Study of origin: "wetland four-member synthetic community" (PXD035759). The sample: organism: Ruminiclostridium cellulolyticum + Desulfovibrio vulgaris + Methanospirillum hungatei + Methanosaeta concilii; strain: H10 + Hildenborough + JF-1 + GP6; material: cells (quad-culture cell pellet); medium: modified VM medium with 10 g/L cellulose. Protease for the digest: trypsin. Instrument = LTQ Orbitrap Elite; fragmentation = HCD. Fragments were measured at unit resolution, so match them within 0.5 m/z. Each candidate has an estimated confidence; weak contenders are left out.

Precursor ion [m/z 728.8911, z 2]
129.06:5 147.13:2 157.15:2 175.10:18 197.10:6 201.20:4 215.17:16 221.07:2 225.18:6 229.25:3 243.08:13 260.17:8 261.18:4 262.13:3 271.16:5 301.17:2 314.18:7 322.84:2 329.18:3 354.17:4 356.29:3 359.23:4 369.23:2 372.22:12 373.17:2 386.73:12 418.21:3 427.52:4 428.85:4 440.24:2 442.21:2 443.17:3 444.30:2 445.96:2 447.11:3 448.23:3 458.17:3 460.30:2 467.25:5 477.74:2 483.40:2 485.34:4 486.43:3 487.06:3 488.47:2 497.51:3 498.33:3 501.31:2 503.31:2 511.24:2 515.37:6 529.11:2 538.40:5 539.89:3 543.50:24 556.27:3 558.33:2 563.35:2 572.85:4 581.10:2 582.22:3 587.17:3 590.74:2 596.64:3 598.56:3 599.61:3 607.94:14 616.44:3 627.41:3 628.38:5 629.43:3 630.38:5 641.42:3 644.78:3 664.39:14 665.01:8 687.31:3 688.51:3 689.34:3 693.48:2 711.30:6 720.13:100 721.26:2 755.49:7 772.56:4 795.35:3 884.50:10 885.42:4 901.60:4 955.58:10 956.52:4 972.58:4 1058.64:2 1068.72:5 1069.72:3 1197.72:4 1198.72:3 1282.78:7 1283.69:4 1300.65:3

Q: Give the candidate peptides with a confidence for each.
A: EIELAEQEAIRR [0.99]

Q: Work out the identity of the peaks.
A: {"parent-H2O++": 720.13, "y9++": 543.50, "y1+": 175.10, "a2+": 215.17, "y10++": 607.94, "y11++": 664.39, "b2+": 243.08, "y6++": 386.73, "b3+": 372.22, "y7-NH3+": 884.50, "y8-NH3+": 955.58, "y2-NH3+": 314.18, "b11+": 1282.78, "b2-H2O+": 225.18, "y4+": 515.37, "b5-H2O+": 538.40, "b4-H2O+": 467.25, "b4+": 485.34, "y7+": 901.60, "b3-H2O+": 354.17, "y7-NH3+ M+1": 885.42, "y8-NH3+ M+1": 956.52, "y6+": 772.56, "y8+": 972.58, "b11+ M+1": 1283.69, "y4-NH3+": 498.33, "b7-H2O+": 795.35, "b5+": 556.27, "y5-NH3+": 627.41, "y1-H2O+": 157.15, "y3+": 444.30, "b3+ M+1": 373.17}